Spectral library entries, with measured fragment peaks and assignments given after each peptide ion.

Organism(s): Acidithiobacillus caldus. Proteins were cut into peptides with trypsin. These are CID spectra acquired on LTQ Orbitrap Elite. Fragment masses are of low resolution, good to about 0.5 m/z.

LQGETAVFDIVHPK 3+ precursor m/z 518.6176
208.22 [149]
218.07 [159]
219.10 [328]
225.09 [295] b_2-NH3
242.12 [798] b_2
244.11 [280] y_2
247.15 [385]
263.06 [211]
360.21 [166]
381.15 [354] y_3
395.01 [168]
401.19 [225]
428.29 [1000] b_4 or y_7^2+
429.06 [217]
441.03 [150]
447.20 [231]
458.23 [201]
469.03 [144]
472.32 [163]
474.99 [686]
478.24 [258]
480.36 [760] y_4
481.15 [288]
488.42 [149]
491.27 [145]
493.43 [145]
496.61 [359]
500.23 [350]
501.29 [286]
507.06 [1231]
509.31 [1210]
510.02 [511]
511.75 [184]
537.57 [182]
546.27 [160]
563.63 [505]
593.37 [384] y_5
600.38 [405] b_6
608.42 [243]
619.07 [164]
628.42 [186]
645.72 [177]
647.25 [193]
648.04 [294]
655.72 [520]
656.95 [9999] y_12^2+
657.57 [917]
658.33 [174]
659.69 [301]
668.18 [1089]
670.06 [155]
675.36 [255]
676.54 [186]
682.41 [186]
699.39 [467] b_7
708.41 [615] y_6
711.85 [226] y_13-H2O^2+
712.56 [2101]
721.03 [1297] y_13^2+
788.42 [1117]
789.46 [465]
855.49 [691] y_7
856.50 [146] y_7 13C
1069.53 [180]
Probability correct: 0.99

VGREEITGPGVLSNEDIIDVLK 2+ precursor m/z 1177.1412
571.27 [814] b_5
617.35 [605]
684.37 [804] b_6
700.45 [1100] y_6
704.32 [839]
721.43 [375]
767.44 [482] b_7-H2O
785.44 [1009] b_7
815.41 [376] y_7
817.45 [497]
827.44 [572]
842.33 [525] b_8
843.48 [459]
918.45 [887]
965.52 [569]
966.65 [409]
989.34 [742]
991.22 [487]
998.28 [2159] b_19^2+
1012.02 [795] y_19-H2O^2+
1020.80 [6303] y_19^2+
1039.32 [585]
1046.52 [671]
1047.87 [646]
1060.70 [383]
1070.07 [436]
1070.76 [472]
1078.58 [1784] b_11-NH3
1079.58 [976] b_11-NH3 13C
1095.59 [1249] b_11
1096.55 [953] b_11 13C
1133.49 [500]
1145.80 [882] y_10
1155.41 [738]
1159.50 [1285]
1160.58 [708]
1168.20 [389] precursor-H2O^2+
1208.65 [1152] b_12
1257.65 [9999]
1258.63 [4633]
1259.67 [634]
1370.83 [521]
1409.70 [384] b_14
1427.74 [1459]
1428.76 [701]
1511.79 [501] y_14
1514.79 [2467]
1515.79 [1222]
1538.68 [544] b_15
1539.76 [470] b_15 13C
1569.82 [465]
1613.85 [406]
1653.81 [2232] b_16
1654.82 [1437] b_16 13C
1669.91 [415] y_16
1671.04 [467] y_16 13C
1700.87 [669]
1701.84 [501]
1766.97 [428] b_17
1879.93 [651] b_18
1880.88 [490] b_18 13C
1994.96 [1544] b_19
1995.98 [1216] b_19 13C
1997.00 [407]
Probability correct: 0.99

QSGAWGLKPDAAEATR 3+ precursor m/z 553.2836
185.10 [357]
213.14 [835]
299.14 [414]
326.19 [494] b_4-H2O
327.15 [638] b_4-NH3
347.24 [873] y_3
415.77 [4221] y_8^2+
416.56 [543]
439.02 [419]
460.20 [364]
460.93 [376]
471.33 [826]
476.27 [1087] y_4
479.79 [3281] y_9^2+
480.51 [826]
481.40 [342]
482.03 [2614]
484.11 [654]
485.28 [997]
502.72 [428]
511.99 [1503] b_10-H2O^2+
513.26 [1608] b_5-NH3
515.36 [438]
519.67 [2536]
521.36 [417]
532.39 [457]
533.54 [637]
535.29 [850]
536.43 [1562] y_10^2+
537.71 [691]
538.87 [1268]
540.63 [1058]
541.63 [4980]
543.20 [529]
543.85 [489]
544.53 [2127]
546.50 [569]
547.34 [2551] y_5
564.65 [1490]
565.27 [6464] y_11^2+
569.20 [566]
570.29 [1114] b_6-NH3
571.18 [699]
583.42 [453]
601.27 [1714] y_6-NH3
618.35 [1869] y_6
619.34 [632] y_6 13C
634.59 [411]
654.51 [610]
658.06 [4191] y_12^2+
665.84 [2688]
682.41 [3010] b_7-H2O
683.40 [1770] b_7-H2O 13C
692.38 [510]
713.96 [521]
722.25 [9999] y_14^2+
723.27 [1413]
733.46 [568]
765.91 [332]
810.47 [1039] b_8-H2O
811.46 [495]
821.30 [435]
830.48 [4870] y_8
831.45 [1549] y_8 13C
Probability correct: 0.99